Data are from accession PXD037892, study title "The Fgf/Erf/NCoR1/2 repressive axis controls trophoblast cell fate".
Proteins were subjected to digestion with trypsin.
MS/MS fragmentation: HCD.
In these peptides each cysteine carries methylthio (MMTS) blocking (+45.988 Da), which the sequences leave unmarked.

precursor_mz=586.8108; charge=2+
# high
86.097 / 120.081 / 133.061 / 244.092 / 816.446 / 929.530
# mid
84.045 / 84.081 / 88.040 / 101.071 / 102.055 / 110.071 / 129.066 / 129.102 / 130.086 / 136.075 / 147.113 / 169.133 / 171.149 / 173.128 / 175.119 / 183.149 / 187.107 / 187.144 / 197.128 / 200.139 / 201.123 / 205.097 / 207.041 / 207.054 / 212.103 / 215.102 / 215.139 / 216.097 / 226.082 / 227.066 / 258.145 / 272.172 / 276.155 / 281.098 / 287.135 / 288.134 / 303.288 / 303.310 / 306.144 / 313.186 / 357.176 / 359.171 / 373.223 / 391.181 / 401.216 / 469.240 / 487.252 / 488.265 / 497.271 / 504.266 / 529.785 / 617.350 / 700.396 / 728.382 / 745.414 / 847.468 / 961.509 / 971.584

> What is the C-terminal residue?
Lysine, symbol K.

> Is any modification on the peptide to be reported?
None to report.

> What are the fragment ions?
imm(E-H2O) (84.045) | imm(K-NH3) (84.081) | imm(L/I) (86.097) | a1 (88.040) | imm(Q) (101.071) | imm(E) (102.055) | y1-H2O (129.102) | y1-NH3 (130.086) | y1 (147.113) | a2 (216.097) | b2-H2O (226.082) | b2-NH3 (227.066) | b2 (244.092) | y2-H2O (258.145) | y2 (276.155) | int. QLA (313.186) | b3 (357.176) | y3 (391.181) | y4 (504.266) | y5 (617.350) | y6-NH3 (728.382) | y6 (745.414) | y7 (816.446) | y8 (929.530)

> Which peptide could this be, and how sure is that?
DQLAQLLDEK
Conf.: 0.99
Competing matches: -